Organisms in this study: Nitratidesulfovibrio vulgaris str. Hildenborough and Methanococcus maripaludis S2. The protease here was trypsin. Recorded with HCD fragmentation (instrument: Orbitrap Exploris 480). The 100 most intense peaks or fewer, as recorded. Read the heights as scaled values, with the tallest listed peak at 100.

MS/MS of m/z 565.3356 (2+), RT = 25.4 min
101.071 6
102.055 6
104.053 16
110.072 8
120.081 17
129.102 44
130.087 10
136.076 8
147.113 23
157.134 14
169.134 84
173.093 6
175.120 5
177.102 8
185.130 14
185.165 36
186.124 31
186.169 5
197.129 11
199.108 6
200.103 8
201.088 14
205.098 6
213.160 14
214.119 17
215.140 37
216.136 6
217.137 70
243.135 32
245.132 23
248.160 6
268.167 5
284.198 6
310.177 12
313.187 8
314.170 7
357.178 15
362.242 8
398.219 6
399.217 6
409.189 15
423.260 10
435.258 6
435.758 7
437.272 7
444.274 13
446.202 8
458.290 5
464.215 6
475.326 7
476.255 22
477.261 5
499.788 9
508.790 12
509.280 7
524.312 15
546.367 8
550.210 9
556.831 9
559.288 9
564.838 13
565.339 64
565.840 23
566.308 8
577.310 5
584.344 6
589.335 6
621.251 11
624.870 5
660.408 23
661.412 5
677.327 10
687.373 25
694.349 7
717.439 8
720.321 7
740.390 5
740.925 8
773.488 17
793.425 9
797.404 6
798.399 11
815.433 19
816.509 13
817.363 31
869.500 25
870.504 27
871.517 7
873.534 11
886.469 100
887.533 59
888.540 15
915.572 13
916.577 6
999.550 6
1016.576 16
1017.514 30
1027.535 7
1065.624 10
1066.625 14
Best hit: LENLNALSKK (confidence 99%)
Modifications: none; Molecular formula: C49H88N14O16; Theoretical neutral mass: 1128.6503 Da; Error: +5.6 ppm; Cleavages seen: 8 of 9; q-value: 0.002; From protein: A-type ATP synthase subunit I (atpI, Q6LYF2); Location: 267-276; Taxon: Methanococcus maripaludis; Measured neutral mass: 1128.657 Da; Specificity: one end was not made by the enzyme; Residues the ladder does not order: S8-K9
Peak assignments: immonium E at 102.055; y1-H2O at 129.102; y1-NH3 at 130.087; y1 at 147.113; a2 at 215.140; b2 at 243.135; b3 at 357.178; y3 at 362.242; y8-NH3(2+) at 435.758; y8(2+) at 444.274; y4 at 475.326; y9-H2O(2+) at 499.788; y9(2+) at 508.790; y5 at 546.367; prec(2+) at 565.339; prec(2+) 13C at 565.840; y6 at 660.408; y6 13C at 661.412; y7 at 773.488; y8-NH3 at 870.504; y8 at 887.533; y8 13C at 888.540; y9-NH3 at 999.550; y9 at 1016.576